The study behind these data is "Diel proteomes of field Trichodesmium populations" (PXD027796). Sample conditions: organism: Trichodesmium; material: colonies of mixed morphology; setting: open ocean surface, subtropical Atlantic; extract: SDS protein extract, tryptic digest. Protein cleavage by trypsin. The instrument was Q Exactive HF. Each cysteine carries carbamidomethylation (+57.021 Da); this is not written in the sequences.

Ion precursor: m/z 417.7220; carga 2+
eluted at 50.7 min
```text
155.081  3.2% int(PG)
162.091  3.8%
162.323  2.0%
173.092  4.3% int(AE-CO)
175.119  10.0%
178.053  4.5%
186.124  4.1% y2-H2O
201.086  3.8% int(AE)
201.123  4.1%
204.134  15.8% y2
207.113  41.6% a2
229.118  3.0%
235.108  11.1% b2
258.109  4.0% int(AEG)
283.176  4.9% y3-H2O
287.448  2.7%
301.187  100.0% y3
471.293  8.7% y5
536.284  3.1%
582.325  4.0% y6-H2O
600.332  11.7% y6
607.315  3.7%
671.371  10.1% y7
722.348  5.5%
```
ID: YAEGLPGK [0.99]
Modified residues: none
Formula: C38H59N9O12
Calculated mass: 833.4283 Da
Precursor mass error: +1.4 ppm
Explained intensity: 84%
Bond coverage: 5 of 7
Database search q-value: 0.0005
Observed mass: 833.429 Da